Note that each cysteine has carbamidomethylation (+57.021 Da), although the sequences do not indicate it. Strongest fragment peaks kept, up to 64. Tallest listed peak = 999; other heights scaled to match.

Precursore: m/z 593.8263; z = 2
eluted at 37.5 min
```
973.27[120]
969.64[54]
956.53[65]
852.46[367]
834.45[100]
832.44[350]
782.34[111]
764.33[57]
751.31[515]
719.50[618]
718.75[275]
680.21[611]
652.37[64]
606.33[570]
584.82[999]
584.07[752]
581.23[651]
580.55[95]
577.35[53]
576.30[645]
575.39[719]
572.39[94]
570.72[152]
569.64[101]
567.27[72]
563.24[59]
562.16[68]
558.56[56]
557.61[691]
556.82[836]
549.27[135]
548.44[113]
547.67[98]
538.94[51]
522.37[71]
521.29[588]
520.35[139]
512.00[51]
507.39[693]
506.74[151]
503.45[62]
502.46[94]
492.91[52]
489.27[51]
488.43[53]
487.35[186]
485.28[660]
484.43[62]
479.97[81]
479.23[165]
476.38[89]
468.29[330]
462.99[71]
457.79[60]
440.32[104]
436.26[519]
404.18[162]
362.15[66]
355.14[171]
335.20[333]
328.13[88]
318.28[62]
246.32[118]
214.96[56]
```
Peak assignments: precursor-H2O 2+ at 584.82, y5 at 507.39, y9 2+ at 485.28, b5 at 581.23, y7 at 719.50, b6 at 680.21, y6 at 606.33, y4 at 436.26, b7 at 751.31, b8 at 852.46, y8 at 832.44, y3 at 335.20, b4 at 468.29, b3 at 355.14, a4 at 440.32, b8-H2O at 834.45, a6 at 652.37, y3-NH3 at 318.28, y9 at 969.64
Top hit: GCHLLVATPGR(+6)
Confidence: 99%
Mods: a heavy SILAC label on R11
Chemical formula: C44[13C]6H85N17O14S
Error: -0.3 ppm
Matched intensity: 49%
Cleavages seen: 7 of 10
Residues the ladder does not order: G1-C2, P9-R11

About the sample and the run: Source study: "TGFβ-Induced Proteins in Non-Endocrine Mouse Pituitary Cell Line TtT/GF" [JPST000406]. The sample was obtained from Mus musculus. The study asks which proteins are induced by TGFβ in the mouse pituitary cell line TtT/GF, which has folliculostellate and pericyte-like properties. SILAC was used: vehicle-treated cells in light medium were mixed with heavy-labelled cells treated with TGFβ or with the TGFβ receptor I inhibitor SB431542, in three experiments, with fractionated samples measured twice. The peptides result from digestion with trypsin. For these measurements the instrument was LTQ Orbitrap. The fragment scans are low resolution (about ±0.5 m/z).